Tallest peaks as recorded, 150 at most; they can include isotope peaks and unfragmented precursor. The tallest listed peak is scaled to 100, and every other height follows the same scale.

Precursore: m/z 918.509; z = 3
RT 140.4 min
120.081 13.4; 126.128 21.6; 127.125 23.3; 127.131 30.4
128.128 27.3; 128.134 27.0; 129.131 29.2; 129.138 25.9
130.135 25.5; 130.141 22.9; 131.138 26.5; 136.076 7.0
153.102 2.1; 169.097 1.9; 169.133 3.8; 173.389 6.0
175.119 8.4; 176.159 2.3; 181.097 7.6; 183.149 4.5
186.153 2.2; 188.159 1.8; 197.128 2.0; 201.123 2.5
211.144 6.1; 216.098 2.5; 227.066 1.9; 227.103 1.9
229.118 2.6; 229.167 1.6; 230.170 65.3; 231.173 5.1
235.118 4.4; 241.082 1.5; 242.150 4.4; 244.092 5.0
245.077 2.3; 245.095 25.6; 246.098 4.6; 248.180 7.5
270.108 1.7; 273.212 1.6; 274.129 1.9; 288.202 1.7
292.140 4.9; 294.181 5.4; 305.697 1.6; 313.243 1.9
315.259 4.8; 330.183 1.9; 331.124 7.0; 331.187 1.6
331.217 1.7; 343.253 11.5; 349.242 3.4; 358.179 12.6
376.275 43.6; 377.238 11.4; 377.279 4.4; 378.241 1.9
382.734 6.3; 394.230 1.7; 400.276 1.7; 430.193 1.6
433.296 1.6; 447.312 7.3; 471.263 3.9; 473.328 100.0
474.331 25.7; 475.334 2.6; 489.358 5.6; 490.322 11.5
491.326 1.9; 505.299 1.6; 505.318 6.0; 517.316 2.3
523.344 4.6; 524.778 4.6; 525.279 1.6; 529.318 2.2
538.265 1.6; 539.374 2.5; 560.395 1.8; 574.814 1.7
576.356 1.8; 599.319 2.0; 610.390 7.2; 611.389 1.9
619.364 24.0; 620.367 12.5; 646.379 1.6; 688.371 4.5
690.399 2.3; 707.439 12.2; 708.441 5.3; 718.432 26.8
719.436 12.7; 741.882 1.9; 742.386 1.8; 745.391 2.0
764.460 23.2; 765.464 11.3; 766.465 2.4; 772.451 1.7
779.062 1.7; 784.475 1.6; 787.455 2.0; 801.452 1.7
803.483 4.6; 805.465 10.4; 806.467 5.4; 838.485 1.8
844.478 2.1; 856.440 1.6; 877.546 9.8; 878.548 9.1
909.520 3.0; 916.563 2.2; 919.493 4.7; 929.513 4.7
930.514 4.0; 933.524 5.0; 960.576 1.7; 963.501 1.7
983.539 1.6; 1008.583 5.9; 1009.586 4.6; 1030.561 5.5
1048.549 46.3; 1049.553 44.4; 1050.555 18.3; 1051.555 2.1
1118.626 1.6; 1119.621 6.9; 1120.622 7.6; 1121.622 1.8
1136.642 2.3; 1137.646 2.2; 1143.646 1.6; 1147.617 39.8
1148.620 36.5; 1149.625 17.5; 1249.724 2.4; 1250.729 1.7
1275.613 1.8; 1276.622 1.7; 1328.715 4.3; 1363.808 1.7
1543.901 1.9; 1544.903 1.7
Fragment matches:
ion	m/z
y1 +K(+229.16)	376.275
y2 +P	473.328
y3 +H	610.390
y3^2	305.697
y4 +P	707.439
y5 +G	764.460
y5^2	382.734
y6 +I	877.546
y7 +M	1008.583
y8 +Q	1136.642
y9 +I	1249.724
b1 +(+229.16)-F	377.238
b2 +L	490.322
b3 +E	619.364
b4 +V	718.432
b5 +S	805.465
b6 +Q	933.524
b7 +D	1048.549
b8 +V	1147.617
y8-17	1119.621
b5-18	787.455
a1	349.242
VP-28 internal	169.133
VP internal	197.128
EV-28 internal	201.123
SQ internal	216.098
EV internal	229.118
PH internal	235.118
IQ internal	242.150
QD internal	244.092
PM(+15.99) internal	245.095
GPH internal	292.140
SQD internal	331.124
PM(+15.99)I internal	358.179
VSQD internal	430.193
PM(+15.99)II internal	471.263
PM(+15.99)IIQ internal	599.319
F immonium	120.081
tag ion	230.170
reporter	126.128
reporter	127.125
reporter	127.131
reporter	128.128
reporter	128.134
reporter	129.131
reporter	129.138
reporter	130.135
reporter	130.141
reporter	131.138
tag ion M+1	231.173
PM(+15.99) internal M+1	246.098
y1 M+1	377.279
b1 M+1	378.241
y2 M+1	474.331
y2 M+2	475.334
b2 M+1	491.326
y3 M+1	611.389
b3 M+1	620.367
y4 M+1	708.441
b4 M+1	719.436
y5 M+1	765.464
y5 M+2	766.465
b5 M+1	806.467
y6 M+1	878.548
y7 M+1	1009.586
b7 M+1	1049.553
b7 M+2	1050.555
b7 M+3	1051.555
y8-17 M+1	1120.622
y8-17 M+2	1121.622
y8 M+1	1137.646
b8 M+1	1148.620
b8 M+2	1149.625
y9 M+1	1250.729
Peptide candidates:
1) (+229.16)-FLEVSQDVPM(+15.99)IIQMIGPHPK(+229.16)	very strong, 99%
Modified residues: a TMT 6/10/11-plex tag on the N-terminus, oxidation on M10 and a TMT 6/10/11-plex tag on K20
Molecular formula: C120[13C]8H207N27[15N]2O33S2
Bond coverage: 17 of 19
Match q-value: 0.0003
From protein: RH25557p (CG6972, Q8MSS4)
Organism: Drosophila melanogaster
Order not fixed by the main ion series: P9-I11
Further peaks fit a co-eluting peptide: (+229.16)-LESELQTLHSDLDELLNEAK(+229.16)/3 at m/z 919.17, with y2 447.312, y3 576.356, b4 688.371, y4 690.399, b5 801.452, y5 803.483, y6 916.563, b6 929.513, b7 1030.561, b8 1143.646

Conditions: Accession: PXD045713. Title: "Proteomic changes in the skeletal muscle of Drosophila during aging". Organism: Drosophila melanogaster. The protease here was trypsin. Measured on Orbitrap Fusion (HCD).